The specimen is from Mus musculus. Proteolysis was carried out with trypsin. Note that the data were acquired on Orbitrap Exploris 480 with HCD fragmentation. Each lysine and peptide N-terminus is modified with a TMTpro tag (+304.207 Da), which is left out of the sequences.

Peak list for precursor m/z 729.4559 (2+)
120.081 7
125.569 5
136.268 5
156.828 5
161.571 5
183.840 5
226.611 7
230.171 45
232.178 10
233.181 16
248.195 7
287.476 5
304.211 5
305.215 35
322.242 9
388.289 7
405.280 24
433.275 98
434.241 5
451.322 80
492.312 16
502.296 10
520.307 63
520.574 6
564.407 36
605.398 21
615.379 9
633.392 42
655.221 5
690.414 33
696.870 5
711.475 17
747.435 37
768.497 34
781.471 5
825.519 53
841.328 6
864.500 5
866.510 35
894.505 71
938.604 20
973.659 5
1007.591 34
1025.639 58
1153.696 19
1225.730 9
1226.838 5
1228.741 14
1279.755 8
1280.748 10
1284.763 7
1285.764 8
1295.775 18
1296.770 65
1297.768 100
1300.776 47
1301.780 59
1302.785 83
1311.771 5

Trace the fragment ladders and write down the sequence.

Taking the precursor at m/z 729.4559 with its charge of 2+, we get a neutral mass of 1456.897 Da.

y series, C-terminal residue first, counted from water plus a proton (19.018):
y1 451.322: +432.304 = K(+304.21)
y2 564.407: +113.085 = L/I
y3 711.475: +147.068 = F
y4 768.497: +57.022 = G
y5 825.519: +57.022 = G
y6 938.604: +113.085 = L/I
y7 1025.639: +87.035 = S
From the end of the y ladder to the whole peptide (MH+): 432.27 = Q with the terminal +304.21

b series, reading in from the N-terminus, initial value a proton (1.007):
b1 433.275: +432.268 = Q with the terminal +304.21
b2 520.307: +87.032 = S
b3 633.392: +113.085 = L/I
b4 690.414: +57.022 = G
b5 747.435: +57.021 = G
b6 894.505: +147.070 = F
b7 1007.591: +113.086 = L/I
Last b ion to MH+ minus water: 432.30 = K(+304.21)

Peptide match QSLGGFLK; calc. mass 1456.890 Da. Caveat: nothing in these steps tells L from I.

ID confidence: firm, 99%
Peak annotations:
451.32 y1
564.41 y2
711.48 y3
768.50 y4
825.52 y5
938.60 y6
1025.64 y7
433.28 b1
520.31 b2
633.39 b3
690.41 b4
747.44 b5
894.51 b6
1007.59 b7
502.30 b2-H2O
615.38 b3-H2O
405.28 a1
492.31 a2
605.40 a3
866.51 a6
120.08 imm(F)
305.22 intact tag